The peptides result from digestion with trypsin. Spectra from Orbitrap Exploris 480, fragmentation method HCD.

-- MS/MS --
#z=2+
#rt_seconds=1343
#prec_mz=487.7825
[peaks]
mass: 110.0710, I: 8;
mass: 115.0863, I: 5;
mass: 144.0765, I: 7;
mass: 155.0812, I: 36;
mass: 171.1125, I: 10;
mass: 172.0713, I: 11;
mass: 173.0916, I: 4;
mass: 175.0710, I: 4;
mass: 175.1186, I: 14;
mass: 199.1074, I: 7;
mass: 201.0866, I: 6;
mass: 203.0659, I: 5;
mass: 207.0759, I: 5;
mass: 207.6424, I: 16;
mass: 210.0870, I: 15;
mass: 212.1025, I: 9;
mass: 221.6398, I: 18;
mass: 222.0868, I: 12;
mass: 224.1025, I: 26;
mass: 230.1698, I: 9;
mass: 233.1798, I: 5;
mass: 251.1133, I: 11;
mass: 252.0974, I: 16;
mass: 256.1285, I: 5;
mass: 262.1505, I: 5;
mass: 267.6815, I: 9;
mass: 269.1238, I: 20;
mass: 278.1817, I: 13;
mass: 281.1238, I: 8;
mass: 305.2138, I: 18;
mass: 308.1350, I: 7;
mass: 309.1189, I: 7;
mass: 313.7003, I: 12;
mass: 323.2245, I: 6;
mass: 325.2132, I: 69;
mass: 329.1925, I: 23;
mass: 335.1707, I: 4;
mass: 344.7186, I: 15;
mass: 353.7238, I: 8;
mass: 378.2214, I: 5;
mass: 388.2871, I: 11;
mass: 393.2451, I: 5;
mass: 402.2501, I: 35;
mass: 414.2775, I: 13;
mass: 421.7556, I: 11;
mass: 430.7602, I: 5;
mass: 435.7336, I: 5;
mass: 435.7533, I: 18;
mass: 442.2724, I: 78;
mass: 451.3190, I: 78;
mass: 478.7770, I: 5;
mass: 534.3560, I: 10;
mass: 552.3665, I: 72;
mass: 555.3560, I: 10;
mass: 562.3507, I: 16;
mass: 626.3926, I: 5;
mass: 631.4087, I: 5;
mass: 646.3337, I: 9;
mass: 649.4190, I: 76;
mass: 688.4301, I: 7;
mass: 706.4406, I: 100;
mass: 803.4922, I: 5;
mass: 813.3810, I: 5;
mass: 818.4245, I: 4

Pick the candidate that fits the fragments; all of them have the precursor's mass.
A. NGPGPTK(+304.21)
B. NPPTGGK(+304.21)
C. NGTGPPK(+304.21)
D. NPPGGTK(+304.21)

A fits best. Matched ions (b and y): 10 for A, 3 for B, 5 for C and 4 for D.

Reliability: very high
Labelled peaks:
- 144.08: a2
- 155.08: int(GP)
- 171.11: int(PT-CO)
- 172.07: b2
- 199.11: int(PT)
- 212.10: int(GPG)
- 251.11: b3-H2O
- 252.10: b3-NH3
- 256.13: int(GPT)
- 269.12: b3
- 305.21: cleaved tag
- 308.14: b4-H2O
- 309.12: b4-NH3
- 344.72: y4-H2O 2+
- 353.72: y4 2+
- 393.25: y5-H2O 2+
- 402.25: y5 2+
- 421.76: y6-H2O 2+
- 430.76: y6 2+
- 451.32: y1
- 478.78: prec-H2O 2+
- 534.36: y2-H2O
- 552.37: y2
- 631.41: y3-H2O
- 649.42: y3
- 688.43: y4-H2O
- 706.44: y4
- 803.49: y5